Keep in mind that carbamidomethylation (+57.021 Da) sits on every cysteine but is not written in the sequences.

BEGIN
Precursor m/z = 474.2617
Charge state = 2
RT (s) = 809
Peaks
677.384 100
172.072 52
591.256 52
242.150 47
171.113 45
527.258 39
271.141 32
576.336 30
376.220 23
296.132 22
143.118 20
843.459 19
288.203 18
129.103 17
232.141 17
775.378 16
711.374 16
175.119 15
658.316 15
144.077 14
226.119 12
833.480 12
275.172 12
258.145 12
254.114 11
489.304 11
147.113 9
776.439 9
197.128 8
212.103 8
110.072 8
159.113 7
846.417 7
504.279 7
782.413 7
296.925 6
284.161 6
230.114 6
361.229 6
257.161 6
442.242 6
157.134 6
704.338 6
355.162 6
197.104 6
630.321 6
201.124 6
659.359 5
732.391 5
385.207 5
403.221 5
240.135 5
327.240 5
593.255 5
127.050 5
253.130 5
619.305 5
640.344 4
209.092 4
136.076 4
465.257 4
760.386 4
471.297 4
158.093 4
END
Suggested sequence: NGVTSLTQK
Certainty: very high, 99%
Theoretical neutral mass: 946.5084 Da | Share of listed intensity explained: 41% | From protein: Outer dense fiber protein 2 (ODF2, Q5BJF6) | Protein positions: 18-26 | Residues whose order the peaks leave open: none
Peaks accounted for:
y1-H2O: 129.103
a2: 144.077
y1: 147.113
b2: 172.072
b3-H2O: 253.130
b3-NH3: 254.114
y2-H2O: 257.161
y2-NH3: 258.145
b3: 271.141
y2: 275.172
b4-NH3: 355.162
y3: 376.220
internal TSLT: 403.221
prec-H2O++: 465.257
y4-H2O: 471.297
y4: 489.304
y5: 576.336
y6: 677.384
y8: 833.480
Probably mixed in: GRLDSELR [z=2] - y1 175.119, y2 288.203, b4 442.242, y4 504.279, y5 619.305, b6 658.316, y6 732.391

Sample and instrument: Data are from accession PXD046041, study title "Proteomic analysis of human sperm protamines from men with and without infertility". Source species: Homo sapiens. Cleaved with trypsin. Data were collected on Orbitrap Fusion Lumos.